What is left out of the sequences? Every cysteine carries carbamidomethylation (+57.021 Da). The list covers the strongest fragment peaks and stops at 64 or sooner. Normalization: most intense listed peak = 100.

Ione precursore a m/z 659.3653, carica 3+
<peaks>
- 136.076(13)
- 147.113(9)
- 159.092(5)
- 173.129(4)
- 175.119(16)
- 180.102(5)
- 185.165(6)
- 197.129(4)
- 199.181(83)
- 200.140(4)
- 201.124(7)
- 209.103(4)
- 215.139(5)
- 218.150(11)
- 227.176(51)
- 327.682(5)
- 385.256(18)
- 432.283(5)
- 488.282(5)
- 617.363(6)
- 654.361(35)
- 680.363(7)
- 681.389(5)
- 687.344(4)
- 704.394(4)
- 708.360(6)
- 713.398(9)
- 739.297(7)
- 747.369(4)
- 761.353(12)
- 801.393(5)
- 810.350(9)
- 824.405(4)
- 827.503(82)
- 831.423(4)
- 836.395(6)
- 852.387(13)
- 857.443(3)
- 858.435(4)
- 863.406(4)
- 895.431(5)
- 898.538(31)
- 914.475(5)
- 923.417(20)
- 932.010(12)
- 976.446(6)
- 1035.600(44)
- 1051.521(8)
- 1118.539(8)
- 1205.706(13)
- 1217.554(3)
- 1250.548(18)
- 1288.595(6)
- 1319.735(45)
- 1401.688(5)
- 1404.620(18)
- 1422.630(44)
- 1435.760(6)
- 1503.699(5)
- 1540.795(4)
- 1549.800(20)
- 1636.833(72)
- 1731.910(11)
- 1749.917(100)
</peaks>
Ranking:
1. ILLSNDDGIHAPGIQTLAK	95%
Error: +0.1 ppm; Share of listed intensity explained: 57%; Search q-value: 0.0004; Species: Enterobacter cloacae; Precursor neutral mass: 1975.074 Da; Order taken from the database: G8-I9, P12-Q15, T16-L17
Ion assignments: 147.113 (y1) | 197.129 (int(TL-18)) | 199.181 (a2) | 200.140 (y2-18) | 201.124 (y2-17) | 209.103 (int(HA)) | 215.139 (int(TL)) | 218.150 (y2) | 227.176 (b2) | 432.283 (y4) | 827.503 (y8) | 898.538 (y9) | 932.010 (y18(2+)) | 1035.600 (y10) | 1205.706 (y12) | 1435.760 (y14) | 1549.800 (y15) | 1636.833 (y16) | 1731.910 (y17-18) | 1749.917 (y17)

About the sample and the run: The sample derives from Enterobacter cloacae. Conditions of this sample: strain: ATCC 23355; material: cell lysate; extract: streptavidin enrichment of click-labelled proteins. The peptides come from proteins digested with trypsin. These spectra were measured on Q Exactive Plus. Fragments with a clear isotope pattern were recalculated as singly charged ions.